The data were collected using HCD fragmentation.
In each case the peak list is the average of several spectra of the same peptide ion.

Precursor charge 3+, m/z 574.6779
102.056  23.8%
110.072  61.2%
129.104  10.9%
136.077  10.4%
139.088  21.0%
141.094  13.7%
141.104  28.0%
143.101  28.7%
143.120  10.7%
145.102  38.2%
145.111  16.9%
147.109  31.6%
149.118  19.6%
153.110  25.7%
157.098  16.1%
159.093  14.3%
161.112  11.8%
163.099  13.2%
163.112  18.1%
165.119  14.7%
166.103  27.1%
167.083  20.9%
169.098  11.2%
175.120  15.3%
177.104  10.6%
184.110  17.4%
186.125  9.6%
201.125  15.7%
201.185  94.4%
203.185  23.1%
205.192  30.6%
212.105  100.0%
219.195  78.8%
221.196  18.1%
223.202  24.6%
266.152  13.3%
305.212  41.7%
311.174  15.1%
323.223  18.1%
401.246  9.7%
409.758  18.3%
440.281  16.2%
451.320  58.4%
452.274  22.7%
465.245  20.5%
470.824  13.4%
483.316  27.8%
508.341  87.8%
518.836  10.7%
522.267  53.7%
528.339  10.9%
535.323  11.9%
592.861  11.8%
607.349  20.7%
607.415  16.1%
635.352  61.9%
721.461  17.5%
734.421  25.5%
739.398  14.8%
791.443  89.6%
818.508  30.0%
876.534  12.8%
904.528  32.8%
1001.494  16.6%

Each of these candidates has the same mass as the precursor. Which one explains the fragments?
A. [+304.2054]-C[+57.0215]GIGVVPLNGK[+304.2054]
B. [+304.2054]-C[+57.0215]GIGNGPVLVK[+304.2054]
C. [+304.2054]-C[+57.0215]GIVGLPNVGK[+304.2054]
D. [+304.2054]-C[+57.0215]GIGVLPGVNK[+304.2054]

It is C, [+304.2054]-C[+57.0215]GIVGLPNVGK[+304.2054]. The matched b and y ions number 6 for A, 4 for B, 12 for C and 9 for D.

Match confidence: confident, 99%
Ions assigned:
305.212 tag ion
311.174 int(PNV)
401.246 y5-NH3++
409.758 y5++
451.320 y1
465.245 b1
508.341 y2
522.267 b2
607.415 y3
635.352 b3
721.461 y4
734.421 b4
791.443 b5
818.508 y5
876.534 a6
904.528 b6